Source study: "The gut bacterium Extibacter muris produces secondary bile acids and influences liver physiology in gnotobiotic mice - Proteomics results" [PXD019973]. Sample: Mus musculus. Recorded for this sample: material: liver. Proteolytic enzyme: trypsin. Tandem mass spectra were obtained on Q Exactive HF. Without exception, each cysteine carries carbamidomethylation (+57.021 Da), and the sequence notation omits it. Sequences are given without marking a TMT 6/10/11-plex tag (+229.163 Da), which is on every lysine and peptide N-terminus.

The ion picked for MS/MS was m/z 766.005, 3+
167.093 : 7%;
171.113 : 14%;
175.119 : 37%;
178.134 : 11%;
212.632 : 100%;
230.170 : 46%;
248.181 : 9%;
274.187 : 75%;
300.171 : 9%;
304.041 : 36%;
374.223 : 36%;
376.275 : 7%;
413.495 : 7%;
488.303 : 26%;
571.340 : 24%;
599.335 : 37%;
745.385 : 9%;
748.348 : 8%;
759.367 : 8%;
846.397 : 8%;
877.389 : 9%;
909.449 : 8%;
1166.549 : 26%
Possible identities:
* SGPQCSSPTCQEETEDVR - 90%
Calculated monoisotopic mass: 2294.9946 Da; Cleavages seen: 8 of 17; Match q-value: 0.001; Protein: Palmdelphin (Palmd, Q9JHU2); Organism: Mus musculus; Measured neutral mass: 2294.993 Da; Order not shown by the fragments: S1-G2, P3-Q4, S7-Q11, E13-D16
Peak identities:
167.093 : 7% (unassigned);
171.113 : 14% (unassigned);
175.119 : 37% (y1+);
178.134 : 11% (unassigned);
212.632 : 100% (unassigned);
230.170 : 46% (tag ion);
248.181 : 9% (unassigned);
274.187 : 75% (y2+);
300.171 : 9% (unassigned);
304.041 : 36% (unassigned);
374.223 : 36% (b2+);
376.275 : 7% (unassigned);
413.495 : 7% (unassigned);
488.303 : 26% (unassigned);
571.340 : 24% (a4+);
599.335 : 37% (b4+);
745.385 : 9% (unassigned);
748.348 : 8% (y6+);
759.367 : 8% (b5+);
846.397 : 8% (b6+);
877.389 : 9% (y7+);
909.449 : 8% (unassigned);
1166.549 : 26% (unassigned)